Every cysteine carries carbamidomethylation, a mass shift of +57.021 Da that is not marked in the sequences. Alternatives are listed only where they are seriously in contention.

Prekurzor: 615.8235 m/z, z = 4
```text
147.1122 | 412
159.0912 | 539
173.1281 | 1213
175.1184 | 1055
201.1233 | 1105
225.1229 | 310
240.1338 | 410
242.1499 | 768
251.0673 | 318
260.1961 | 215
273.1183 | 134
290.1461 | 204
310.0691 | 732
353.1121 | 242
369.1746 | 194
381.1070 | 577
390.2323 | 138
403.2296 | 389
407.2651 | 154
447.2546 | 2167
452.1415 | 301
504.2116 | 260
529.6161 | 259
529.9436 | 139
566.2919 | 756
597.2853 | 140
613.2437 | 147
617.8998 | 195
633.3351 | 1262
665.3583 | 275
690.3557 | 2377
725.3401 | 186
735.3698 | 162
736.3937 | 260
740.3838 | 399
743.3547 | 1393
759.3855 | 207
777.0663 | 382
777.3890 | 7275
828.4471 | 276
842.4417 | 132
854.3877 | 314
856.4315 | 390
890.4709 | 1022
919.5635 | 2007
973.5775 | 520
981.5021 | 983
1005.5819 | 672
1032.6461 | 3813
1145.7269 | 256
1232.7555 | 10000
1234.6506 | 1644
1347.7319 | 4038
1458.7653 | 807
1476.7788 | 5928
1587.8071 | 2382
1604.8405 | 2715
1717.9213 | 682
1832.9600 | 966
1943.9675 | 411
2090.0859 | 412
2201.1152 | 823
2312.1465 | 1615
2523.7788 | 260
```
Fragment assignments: y1 +R (175.12), y2 +D (290.15), y3 +I (403.23), y4 +Y (566.29), y5 +V (665.36), y6 +A (736.39), y8 +RL (1005.58), y10 +ND (1234.65), y11 +L (1347.73), y12 +E (1476.78), y13 +Q (1604.84), y14 +L (1717.92), y15 +D (1832.96), y16 2+ +E (981.50), y17 +K (2090.09), y18 3+ +E (740.38), b2 +LQ (242.15), b6 (743.35), b7 +L (856.43), y2-NH3 (273.12), y12-H2O (1458.77), y13-NH3 (1587.81), y16-H2O (1943.97), y18-H2O (2201.12), b2-NH3 (225.12), b6-H2O (725.34), a7 (828.45)
Possible sequences:
1. LQEKEDLQELNDRLAVYIDR (prob. 99%)
Chemical formula: C106H174N30O37
Calculated mass: 2459.2656 Da
Mass error: -0.3 ppm
Cleavages seen: 16 of 19
Organism: Homo sapiens
Neutral mass: 2459.265 Da
Stretches of unproven order: L1-Q2, N11-D12, R13-L14

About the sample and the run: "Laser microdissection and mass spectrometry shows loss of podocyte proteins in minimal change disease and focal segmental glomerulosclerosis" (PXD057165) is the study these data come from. Derived from Homo sapiens. Recorded for this sample: material: kidney glomeruli (laser-microdissected, FFPE biopsy); clinical group: membranous nephropathy. The enzyme used for digestion was trypsin. What were the spectra measured on? Q Exactive.